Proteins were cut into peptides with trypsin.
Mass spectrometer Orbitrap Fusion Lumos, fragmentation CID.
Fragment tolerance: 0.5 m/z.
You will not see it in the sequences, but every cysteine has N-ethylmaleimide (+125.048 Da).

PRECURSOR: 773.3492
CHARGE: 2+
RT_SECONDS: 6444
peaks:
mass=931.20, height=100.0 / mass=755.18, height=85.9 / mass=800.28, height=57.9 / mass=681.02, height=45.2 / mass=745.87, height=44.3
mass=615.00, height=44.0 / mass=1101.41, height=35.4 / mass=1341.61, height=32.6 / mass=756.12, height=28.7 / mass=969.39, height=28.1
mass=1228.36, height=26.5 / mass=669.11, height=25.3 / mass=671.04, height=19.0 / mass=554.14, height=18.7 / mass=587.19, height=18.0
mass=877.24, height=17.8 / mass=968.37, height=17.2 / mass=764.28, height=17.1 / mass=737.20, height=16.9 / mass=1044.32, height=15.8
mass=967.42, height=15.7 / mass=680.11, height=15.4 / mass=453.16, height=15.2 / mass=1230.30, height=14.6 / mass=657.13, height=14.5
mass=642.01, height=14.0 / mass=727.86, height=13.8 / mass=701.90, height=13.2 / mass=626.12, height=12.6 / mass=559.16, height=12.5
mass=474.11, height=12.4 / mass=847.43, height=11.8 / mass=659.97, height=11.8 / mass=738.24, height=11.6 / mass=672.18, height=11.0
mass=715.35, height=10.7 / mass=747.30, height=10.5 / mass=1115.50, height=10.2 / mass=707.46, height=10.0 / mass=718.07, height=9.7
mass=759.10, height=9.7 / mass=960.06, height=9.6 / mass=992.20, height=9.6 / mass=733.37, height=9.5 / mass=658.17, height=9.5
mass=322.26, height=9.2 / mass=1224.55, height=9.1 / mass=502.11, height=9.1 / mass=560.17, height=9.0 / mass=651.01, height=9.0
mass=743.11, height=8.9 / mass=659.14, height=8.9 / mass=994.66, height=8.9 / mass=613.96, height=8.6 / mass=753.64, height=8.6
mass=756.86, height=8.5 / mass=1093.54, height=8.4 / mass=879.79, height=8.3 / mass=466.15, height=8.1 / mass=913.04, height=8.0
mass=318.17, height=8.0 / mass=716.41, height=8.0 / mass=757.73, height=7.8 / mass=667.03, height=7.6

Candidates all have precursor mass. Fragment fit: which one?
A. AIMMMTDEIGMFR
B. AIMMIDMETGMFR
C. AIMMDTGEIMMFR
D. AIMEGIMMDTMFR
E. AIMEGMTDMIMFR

Option: D; peptide: AIMEGIMMDTMFR.

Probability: 0.99
Identified fragments: 322.26 -> y2, 453.16 -> y3, 466.15 -> y7++, 474.11 -> a5, 502.11 -> b5, 554.14 -> y4, 615.00 -> b6, 669.11 -> y5, 681.02 -> y11++, 764.28 -> precursor-H2O++, 800.28 -> y6, 877.24 -> b8, 931.20 -> y7, 992.20 -> b9, 1044.32 -> y8, 1101.41 -> y9, 1224.55 -> b11, 1230.30 -> y10